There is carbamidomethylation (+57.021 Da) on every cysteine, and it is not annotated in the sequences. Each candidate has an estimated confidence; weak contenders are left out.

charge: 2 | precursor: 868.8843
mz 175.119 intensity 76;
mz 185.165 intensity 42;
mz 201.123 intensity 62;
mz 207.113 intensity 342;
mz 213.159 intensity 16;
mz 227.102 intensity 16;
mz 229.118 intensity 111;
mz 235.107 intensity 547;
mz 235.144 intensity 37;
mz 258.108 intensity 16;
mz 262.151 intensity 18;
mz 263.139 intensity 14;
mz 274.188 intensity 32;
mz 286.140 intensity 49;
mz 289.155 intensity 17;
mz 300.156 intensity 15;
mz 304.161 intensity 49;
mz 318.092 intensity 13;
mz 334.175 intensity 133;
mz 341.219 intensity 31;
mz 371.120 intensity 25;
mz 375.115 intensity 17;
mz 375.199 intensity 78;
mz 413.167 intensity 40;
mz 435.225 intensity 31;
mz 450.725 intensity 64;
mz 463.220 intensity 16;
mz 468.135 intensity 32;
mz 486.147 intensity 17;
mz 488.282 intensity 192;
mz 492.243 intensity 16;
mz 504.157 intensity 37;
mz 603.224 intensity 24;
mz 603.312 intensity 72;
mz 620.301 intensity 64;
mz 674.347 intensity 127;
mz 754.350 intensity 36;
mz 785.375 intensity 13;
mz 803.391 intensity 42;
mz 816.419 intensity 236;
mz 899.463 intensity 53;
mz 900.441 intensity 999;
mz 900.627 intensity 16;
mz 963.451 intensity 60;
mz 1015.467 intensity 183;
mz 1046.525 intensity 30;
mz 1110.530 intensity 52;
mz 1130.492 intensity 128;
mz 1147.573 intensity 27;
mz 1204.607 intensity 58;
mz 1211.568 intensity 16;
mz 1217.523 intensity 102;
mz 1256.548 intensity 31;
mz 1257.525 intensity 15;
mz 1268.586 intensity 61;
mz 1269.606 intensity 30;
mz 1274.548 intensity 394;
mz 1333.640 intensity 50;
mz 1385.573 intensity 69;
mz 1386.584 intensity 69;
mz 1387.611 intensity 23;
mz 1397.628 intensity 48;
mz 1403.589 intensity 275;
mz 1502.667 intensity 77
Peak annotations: 175.119 y1 +R, 304.161 y2 +E, 375.199 y3 +A, 488.282 y4 +L, 603.312 y5 +D, 674.347 y6 +A, 803.391 y7 +E, 900.441 y8 +P, 450.725 y8^2, 1015.467 y9 +D, 1130.492 y10 +D, 1217.523 y11 +S, 1274.548 y12 +G, 1403.589 y13 +E, 1502.667 y14 +V, 235.107 b2 +AY, 334.175 b3 +V, 463.220 b4 +E, 785.375 y7-18, 1256.548 y12-18, 1257.525 y12-17, 1385.573 y13-18, 207.113 a2, 435.225 a4, 201.123 internal-VE-28, 227.102 internal-PE, 229.118 internal-VE, 235.144 internal-YV-28, 263.139 internal-YV, 286.140 internal-VEG, 300.156 internal-ADL, 318.092 internal-SDD, 375.115 internal-GSDD, 413.167 internal-DPEA, 1386.584 y13-18 isotope
Putative IDs:
* AYVEGSDDPEADLAER (very high)
Modified residues: none
Formula: C72H109N19O31
Precursor mass error: +0.2 ppm
Intensity explained: 79%
Bond coverage: 14 of 15
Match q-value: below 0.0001
Protein match: DNA topoisomerase 1 (topA, A0A1Z3NAT3)
Protein positions: 449-464
Neutral mass: 1735.754 Da
Residues the ladder does not order: A1-Y2
Further peaks fit a co-eluting peptide: VLQEGTFM(ox)PVGATESR (2+, m/z 869.43): 213.159 b2, 262.151 y2, 341.219 b3, 492.243 y4, 620.301 y6, 816.419 y8, 963.451 y9, 1110.530 y10, 1211.568 y11, 1268.586 y12, 1397.628 y13

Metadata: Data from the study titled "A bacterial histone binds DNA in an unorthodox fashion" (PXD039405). Sample conditions: organism: Bdellovibrio bacteriovorus; material: cells; extract: whole cell extract; method: Q Exactive, HCD, 120 min gradient. The digestion used trypsin. The peptide ions were fragmented by HCD.